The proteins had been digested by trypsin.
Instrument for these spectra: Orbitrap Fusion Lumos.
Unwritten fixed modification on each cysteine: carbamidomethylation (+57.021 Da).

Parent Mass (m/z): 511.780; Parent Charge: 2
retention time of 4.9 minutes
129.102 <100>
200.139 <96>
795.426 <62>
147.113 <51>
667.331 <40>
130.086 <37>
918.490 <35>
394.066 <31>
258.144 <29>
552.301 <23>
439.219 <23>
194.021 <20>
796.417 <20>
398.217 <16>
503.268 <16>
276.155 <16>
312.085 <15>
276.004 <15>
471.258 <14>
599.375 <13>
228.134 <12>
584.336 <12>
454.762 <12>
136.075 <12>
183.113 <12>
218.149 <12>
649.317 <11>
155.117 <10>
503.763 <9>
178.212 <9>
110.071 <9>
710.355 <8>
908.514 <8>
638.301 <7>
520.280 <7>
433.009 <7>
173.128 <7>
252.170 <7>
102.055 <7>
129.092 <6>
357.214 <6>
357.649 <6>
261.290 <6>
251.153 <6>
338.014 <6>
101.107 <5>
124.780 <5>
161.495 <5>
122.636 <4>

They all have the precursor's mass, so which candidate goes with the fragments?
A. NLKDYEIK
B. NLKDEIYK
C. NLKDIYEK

C fits best.

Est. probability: 99%
Peak assignments: 147.113 [y1] | 276.155 [y2] | 439.219 [y3] | 552.301 [y4] | 667.331 [y5] | 795.426 [y6] | 398.217 [y6^2+] | 908.514 [y7] | 454.762 [y7^2+] | 228.134 [b2] | 471.258 [b4] | 584.336 [b5] | 129.102 [y1-H2O] | 130.086 [y1-NH3] | 258.144 [y2-H2O] | 649.317 [y5-H2O] | 200.139 [a2] | 503.268 [precursor-NH3^2+] | 357.214 [int. LKD] | 520.280 [int. KDIY] | 101.107 [imm(K)] | 102.055 [imm(E)] | 136.075 [imm(Y)]